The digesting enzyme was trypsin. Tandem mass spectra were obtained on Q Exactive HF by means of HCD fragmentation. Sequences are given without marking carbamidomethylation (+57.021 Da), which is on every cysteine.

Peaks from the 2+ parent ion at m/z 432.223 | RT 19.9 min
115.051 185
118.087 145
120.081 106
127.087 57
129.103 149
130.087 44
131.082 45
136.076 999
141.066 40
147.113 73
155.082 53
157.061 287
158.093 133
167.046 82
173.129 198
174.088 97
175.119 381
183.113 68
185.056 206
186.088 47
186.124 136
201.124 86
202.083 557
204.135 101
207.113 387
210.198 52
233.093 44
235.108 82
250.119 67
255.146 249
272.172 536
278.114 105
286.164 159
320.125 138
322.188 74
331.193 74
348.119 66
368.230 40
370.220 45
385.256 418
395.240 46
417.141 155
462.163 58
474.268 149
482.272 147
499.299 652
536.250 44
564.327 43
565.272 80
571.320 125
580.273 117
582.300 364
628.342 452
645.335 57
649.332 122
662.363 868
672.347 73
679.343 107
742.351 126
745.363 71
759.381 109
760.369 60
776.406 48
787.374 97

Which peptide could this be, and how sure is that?
NSYNLPR [95%] or SNYNLPR [5%]

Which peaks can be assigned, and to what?
  175.12 y_1 +R
  272.17 y_2 +P
  385.26 y_3 +L
  499.30 y_4 +N
  662.36 y_5 +Y
  202.08 b_2 +NS
  158.09 y_1-NH3
  255.15 y_2-NH3
  368.23 y_3-NH3
  482.27 y_4-NH3
  645.34 y_5-NH3
  185.06 b_2-NH3
  348.12 b_3-NH3
  462.16 b_4-NH3
  174.09 a_2
  250.12 internal YN-CO
  278.11 internal YN
  136.08 immonium Y

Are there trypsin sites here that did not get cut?
It has none.